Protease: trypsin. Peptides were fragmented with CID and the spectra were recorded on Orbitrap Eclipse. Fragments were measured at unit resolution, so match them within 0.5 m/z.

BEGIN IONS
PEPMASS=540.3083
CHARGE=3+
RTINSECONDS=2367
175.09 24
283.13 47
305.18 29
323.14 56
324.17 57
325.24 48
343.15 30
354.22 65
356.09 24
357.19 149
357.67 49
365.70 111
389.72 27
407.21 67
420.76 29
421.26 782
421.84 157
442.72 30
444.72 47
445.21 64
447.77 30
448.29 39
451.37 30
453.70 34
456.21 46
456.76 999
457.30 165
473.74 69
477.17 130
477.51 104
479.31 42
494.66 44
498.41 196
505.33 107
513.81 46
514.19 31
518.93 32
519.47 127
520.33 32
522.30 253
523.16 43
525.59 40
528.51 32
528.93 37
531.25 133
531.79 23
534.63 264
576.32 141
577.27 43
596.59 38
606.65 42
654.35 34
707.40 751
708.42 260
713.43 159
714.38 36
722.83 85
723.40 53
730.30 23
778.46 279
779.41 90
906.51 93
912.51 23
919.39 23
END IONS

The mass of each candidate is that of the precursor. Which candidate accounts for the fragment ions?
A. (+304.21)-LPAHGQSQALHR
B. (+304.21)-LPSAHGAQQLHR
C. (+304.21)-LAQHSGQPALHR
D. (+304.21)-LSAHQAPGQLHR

D fits best.

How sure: firm
Fragment matches: y1 = 175.09, y6(2+) = 354.22, b4(2+) = 357.19, y7(2+) = 389.72, y3-H2O = 407.21, b5(2+) = 421.26, b6(2+) = 456.76, b2 or b7(2+) = 505.33, y9(2+) = 522.30, precursor-H2O(3+) = 534.63, b3 = 576.32, b3 isotope = 577.27, b10(2+) = 654.35, y6 = 707.40, y6 isotope = 708.42, b4 = 713.43, b4 isotope = 714.38, b11(2+) = 722.83, y7 = 778.46, y7 isotope = 779.41, y8 = 906.51, b6 = 912.51